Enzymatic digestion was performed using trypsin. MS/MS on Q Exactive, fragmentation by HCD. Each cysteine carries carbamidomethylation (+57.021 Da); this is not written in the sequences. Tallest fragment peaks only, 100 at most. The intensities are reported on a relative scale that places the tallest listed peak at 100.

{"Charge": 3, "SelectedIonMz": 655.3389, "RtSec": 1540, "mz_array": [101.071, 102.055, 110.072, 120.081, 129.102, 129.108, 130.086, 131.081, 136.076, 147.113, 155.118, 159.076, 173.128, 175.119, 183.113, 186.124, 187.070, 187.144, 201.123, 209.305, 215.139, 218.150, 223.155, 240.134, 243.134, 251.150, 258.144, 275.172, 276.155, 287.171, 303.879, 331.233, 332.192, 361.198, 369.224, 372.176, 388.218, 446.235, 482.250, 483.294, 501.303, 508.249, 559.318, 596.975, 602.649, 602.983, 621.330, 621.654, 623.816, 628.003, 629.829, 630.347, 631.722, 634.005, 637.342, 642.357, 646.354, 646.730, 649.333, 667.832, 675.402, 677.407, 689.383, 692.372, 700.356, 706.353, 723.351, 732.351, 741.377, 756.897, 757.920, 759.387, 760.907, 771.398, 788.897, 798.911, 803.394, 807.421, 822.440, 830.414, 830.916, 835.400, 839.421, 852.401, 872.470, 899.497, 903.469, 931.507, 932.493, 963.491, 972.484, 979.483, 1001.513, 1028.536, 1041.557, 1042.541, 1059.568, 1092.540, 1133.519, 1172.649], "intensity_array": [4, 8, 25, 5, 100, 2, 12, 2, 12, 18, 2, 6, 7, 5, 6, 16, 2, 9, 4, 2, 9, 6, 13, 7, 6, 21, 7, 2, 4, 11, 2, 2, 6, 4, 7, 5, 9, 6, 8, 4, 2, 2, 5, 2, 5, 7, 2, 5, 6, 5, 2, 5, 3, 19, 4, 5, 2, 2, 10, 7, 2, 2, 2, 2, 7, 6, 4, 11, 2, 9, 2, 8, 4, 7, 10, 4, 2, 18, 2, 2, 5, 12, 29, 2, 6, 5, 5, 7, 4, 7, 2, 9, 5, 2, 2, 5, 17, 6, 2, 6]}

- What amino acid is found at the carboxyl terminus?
  K, that is, lysine.

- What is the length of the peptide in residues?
  17 residues.

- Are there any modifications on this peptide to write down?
  Yes, this peptide carries oxidation on M12.

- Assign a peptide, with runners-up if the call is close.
  TGKTIEELEKEM(ox)LNGQK, probability 99%

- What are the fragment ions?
  129.102: y1-H2O | 839.421: y14++ | 634.005: parent-CH4SO+++ | 147.113: y1 | 807.421: y14-CH4SO++ | 835.400: y7 | 130.086: y1-NH3 | 287.171: b3 | 732.351: y12++ | 788.897: y13++ | 649.333: parent-H2O+++ | 388.218: b4 | 756.897: y13-CH4SO++ | 482.250: y8++ | 102.055: imm(E) | 759.387: b7 | 258.144: y2-NH3 | 963.491: y8 | 771.398: y7-CH4SO | 667.832: y11++ | 602.983: y15+++ isotope | 700.356: y12-CH4SO++ | 706.353: y6 | 332.192: y3 | 159.076: b2 | 1092.540: y9 | 446.235: y4 | 872.470: b8 | 602.649: y15+++ | 1001.513: b9 | 621.654: y16+++ | 830.916: y14-NH3++ | 642.357: y6-CH4SO | 559.318: y5 | 903.469: y15++ | 630.347: b6 | 372.176: internal-IEE | 899.497: y8-CH4SO | 723.351: y12-H2O++ | 101.071: imm(Q) | 483.294: b5-H2O | 830.414: y14-H2O++ | 501.303: b5 | 1028.536: y9-CH4SO | 741.377: b7-H2O | 131.081: a2 | 275.172: y2 | 629.829: b11++